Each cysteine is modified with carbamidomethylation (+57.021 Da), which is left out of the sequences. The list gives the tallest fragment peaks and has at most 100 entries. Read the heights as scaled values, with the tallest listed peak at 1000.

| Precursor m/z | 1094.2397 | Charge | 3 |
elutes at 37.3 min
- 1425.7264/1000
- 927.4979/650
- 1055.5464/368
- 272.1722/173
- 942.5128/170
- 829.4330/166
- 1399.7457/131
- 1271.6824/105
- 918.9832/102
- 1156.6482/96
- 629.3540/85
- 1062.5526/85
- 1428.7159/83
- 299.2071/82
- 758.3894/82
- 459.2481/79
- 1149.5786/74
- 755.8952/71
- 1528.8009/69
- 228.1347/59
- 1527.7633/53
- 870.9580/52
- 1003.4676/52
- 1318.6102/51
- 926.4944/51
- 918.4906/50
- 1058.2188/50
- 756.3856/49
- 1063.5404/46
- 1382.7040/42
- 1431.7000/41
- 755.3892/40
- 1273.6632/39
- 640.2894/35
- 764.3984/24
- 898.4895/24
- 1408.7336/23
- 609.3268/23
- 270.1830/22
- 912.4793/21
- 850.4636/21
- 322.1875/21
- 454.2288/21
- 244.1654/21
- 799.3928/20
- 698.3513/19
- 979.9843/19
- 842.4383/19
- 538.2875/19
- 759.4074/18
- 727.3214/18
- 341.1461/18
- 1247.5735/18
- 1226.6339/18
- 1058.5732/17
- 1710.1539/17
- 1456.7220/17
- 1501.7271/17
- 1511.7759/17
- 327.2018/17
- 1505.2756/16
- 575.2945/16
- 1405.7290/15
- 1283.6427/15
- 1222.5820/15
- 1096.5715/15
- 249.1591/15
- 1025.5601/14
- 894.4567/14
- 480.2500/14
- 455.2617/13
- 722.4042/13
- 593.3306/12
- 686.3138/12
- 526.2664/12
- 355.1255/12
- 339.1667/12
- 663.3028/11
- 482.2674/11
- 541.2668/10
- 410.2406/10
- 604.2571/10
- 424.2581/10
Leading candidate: [+43.0058]-VEGGHRAIFFNRIGGVQQDTILAEGLHFR, probability 99%
Monoisotopic mass: 3279.7014 Da; Precursor error: -1.2 ppm; Observed mass: 3279.697 Da; Order taken from the database: V1-E2, G3-F10, N11-R12, G15-V16, T20-I21, G25-L26, F28-R29
Identified fragments: 927.50 [y_17(2+)]; 942.51 [y_8]; 829.43 [y_7]; 1399.75 [y_12]; 1271.68 [y_11]; 918.98 [y_17-NH3(2+)]; 1156.65 [y_10]; 629.35 [y_5]; 1062.55 [y_19(2+)]; 758.39 [y_6]; 459.25 [y_3]; 755.90 [y_13-NH3(2+)]; 228.13 [internal-VQ]; 1527.76 [y_13]; 870.96 [y_16(2+)]; 918.49 [y_17-H2O(2+)]; 1382.70 [y_12-NH3]; 755.39 [y_13-H2O(2+)]; 764.40 [y_13(2+)]; 322.19 [y_2]; 842.44 [y_15(2+)]; 1226.63 [b_22(2+)]; 327.20 [internal-IGGV]; 1505.28 [y_27(2+)]

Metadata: Biological source: Homo sapiens. Sample conditions: run type: fraction series; strain: MHCC97H; material: cells; health: hepatocellular carcinoma; method: Q Exactive, data-dependent LC-MS/MS; fraction: fraction 9. Fragmentation mode: HCD.